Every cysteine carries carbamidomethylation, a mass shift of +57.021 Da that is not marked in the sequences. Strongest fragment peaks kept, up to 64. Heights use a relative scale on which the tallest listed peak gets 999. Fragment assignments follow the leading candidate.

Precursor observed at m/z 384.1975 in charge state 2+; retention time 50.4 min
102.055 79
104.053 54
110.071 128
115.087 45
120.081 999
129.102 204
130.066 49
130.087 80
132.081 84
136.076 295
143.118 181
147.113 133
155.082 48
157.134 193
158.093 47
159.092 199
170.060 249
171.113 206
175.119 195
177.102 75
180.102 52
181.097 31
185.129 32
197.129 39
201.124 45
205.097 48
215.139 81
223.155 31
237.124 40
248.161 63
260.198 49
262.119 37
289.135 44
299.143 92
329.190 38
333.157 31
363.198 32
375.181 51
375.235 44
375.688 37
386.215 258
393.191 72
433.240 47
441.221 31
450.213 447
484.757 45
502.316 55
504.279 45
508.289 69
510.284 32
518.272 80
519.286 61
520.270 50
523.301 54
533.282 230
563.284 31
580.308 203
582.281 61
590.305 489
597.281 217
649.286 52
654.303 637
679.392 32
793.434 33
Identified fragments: imm(M) (104.053) | imm(F) (120.081) | a2 (143.118) | y1-NH3 (158.093) | b2 (171.113) | y1 (175.119) | int. GF-CO (177.102) | int. GF (205.097) | int. GFG (262.119) | y5^2 (299.143) | int. GFGA (333.157) | y3-H2O (375.181) | prec-NH3^2 (375.688) | y4-CH4SO (386.215) | y3 (393.191) | y4 (450.213) | y5-CH4SO (533.282) | y6-CH4SO (590.305) | y5 (597.281) | y6 (654.303)
Putative peptide: LGFGAM[Oxidation]R
P(correct): 0.99
Formula: C33H54N10O9S; Calculated mass: 766.3796 Da; Share of listed intensity explained: 57%; Bond coverage: 5 of 6; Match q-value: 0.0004; Precursor neutral mass: 766.380 Da; Order not fixed by the main ion series: A5-M6

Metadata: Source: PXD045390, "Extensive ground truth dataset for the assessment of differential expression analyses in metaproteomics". The sample was digested using trypsin. Fragmentation by HCD; spectra measured on Orbitrap Exploris 480.